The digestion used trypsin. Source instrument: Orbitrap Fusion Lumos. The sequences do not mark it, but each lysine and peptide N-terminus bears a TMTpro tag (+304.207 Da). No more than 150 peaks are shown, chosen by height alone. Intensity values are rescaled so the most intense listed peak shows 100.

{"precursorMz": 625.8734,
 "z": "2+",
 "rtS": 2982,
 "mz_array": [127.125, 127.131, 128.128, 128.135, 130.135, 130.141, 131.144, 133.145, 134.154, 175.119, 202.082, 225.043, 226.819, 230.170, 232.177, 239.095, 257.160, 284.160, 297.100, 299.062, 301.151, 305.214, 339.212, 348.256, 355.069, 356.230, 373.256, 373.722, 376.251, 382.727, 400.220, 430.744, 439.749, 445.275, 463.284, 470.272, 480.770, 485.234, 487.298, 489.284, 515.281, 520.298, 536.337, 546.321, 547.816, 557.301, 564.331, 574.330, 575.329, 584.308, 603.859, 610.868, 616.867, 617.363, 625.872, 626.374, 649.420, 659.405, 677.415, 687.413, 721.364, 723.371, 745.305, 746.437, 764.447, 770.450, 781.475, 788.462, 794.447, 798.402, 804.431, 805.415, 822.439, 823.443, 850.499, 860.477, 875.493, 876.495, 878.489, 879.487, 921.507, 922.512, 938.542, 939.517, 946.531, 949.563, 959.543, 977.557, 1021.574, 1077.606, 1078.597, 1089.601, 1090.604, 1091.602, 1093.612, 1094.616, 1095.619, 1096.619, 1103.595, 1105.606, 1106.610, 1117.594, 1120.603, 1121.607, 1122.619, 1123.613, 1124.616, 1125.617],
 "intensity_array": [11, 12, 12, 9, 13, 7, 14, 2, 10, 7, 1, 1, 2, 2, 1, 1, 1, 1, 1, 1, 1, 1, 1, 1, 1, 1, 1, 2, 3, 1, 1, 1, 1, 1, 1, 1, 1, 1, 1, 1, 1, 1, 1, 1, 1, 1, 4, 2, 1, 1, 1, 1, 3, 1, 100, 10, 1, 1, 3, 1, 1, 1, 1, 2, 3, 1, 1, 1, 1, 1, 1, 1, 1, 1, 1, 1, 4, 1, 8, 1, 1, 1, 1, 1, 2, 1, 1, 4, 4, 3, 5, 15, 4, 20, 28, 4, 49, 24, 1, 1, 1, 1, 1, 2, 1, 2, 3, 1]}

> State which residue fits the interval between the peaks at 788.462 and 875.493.
For a gap of 87.031, the match is serine (S), with residue mass 87.032.

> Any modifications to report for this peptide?
Nope.

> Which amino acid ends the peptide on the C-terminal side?
R, arginine.

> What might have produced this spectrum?
ASTISNVVR, probability 99%

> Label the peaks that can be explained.
625.872 [prec^2]; 131.144 [tag reporter]; 130.135 [tag reporter]; 127.131 [tag reporter]; 128.128 [tag reporter]; 127.125 [tag reporter]; 626.374 [prec^2+i]; 134.154 [tag reporter]; 128.135 [tag reporter]; 878.489 [b6]; 130.141 [tag reporter]; 175.119 [y1]; 875.493 [y8]; 564.331 [b3]; 977.557 [b7]; 677.415 [b4]; 376.251 [b1]; 764.447 [b5]; 616.867 [prec-H2O^2]; 133.145 [tag reporter]; 746.437 [b5-H2O]; 574.330 [y5]; 257.160 [y2-NH3]; 470.272 [y4-NH3]; 860.477 [b6-H2O]; 348.256 [a1]; 463.284 [b2]; 546.321 [b3-H2O]; 788.462 [y7]; 305.214 [tag ion]; 687.413 [y6]; 373.256 [y3]; 949.563 [a7]; 879.487 [b6+i]; 659.405 [b4-H2O]; 301.151 [int(SNV)]; 850.499 [a6]; 649.420 [a4]; 487.298 [y4]; 356.230 [y3-NH3]; 557.301 [y5-NH3]; 876.495 [y8+i]; 400.220 [int(SNVV)]; 536.337 [a3]; 959.543 [b7-H2O]; 575.329 [y5+i]; 445.275 [b2-H2O]; 770.450 [y7-H2O]